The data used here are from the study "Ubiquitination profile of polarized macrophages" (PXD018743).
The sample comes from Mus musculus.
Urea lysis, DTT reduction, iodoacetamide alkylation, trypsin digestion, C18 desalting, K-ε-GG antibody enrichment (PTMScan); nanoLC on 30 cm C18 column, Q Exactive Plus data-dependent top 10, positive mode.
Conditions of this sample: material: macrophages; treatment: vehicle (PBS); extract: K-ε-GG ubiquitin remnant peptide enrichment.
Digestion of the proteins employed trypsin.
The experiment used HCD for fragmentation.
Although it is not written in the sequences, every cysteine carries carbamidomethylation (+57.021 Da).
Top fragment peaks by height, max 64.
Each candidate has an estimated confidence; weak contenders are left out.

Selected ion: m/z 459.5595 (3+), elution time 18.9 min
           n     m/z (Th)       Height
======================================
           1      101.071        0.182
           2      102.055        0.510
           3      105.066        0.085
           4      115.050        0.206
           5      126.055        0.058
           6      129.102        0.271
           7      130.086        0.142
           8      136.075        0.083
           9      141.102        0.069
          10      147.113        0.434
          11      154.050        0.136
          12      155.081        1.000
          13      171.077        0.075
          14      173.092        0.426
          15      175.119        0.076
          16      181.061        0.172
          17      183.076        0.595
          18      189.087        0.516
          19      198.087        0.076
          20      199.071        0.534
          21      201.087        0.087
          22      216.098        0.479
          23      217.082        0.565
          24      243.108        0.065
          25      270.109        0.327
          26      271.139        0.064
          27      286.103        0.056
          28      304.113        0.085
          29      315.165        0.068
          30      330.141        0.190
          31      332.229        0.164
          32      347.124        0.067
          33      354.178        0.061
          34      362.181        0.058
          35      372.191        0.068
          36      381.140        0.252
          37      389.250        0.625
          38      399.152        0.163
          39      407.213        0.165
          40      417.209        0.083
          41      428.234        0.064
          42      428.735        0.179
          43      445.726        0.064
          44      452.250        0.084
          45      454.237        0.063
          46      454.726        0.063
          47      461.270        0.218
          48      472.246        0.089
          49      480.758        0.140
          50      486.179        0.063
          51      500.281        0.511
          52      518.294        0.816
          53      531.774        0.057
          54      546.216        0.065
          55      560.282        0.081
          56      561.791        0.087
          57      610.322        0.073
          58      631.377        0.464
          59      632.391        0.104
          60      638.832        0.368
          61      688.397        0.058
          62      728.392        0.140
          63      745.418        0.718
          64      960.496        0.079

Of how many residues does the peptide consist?
11 amino acid residues.

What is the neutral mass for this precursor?
1375.657 Da, found by subtracting 1.00728 from the m/z and multiplying the difference by 3.

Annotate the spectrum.
y1 (147.11), y2 (389.25), y3 (518.29), y4 (631.38), y5 (745.42), y7(2+) (480.76), b2 (201.09), y1-H2O (129.10), y1-NH3 (130.09), y3-H2O (500.28), y5-NH3 (728.39), y6-H2O(2+) (428.23), y7-NH3(2+) (472.25), b2-H2O (183.08), b3-H2O (270.11), b4-H2O (399.15), b5-H2O (486.18), a1 (102.06), a2 (173.09), internal SE-CO (189.09), internal SQ-H2O (198.09), internal SE-H2O (199.07), internal SQ (216.10), internal SE (217.08), internal QN (243.11), internal SES-H2O (286.10), internal SES (304.11), internal SQN (330.14), Q immonium (101.07)

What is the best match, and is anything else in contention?
- EASESQNLEK(+114.04)K (99%)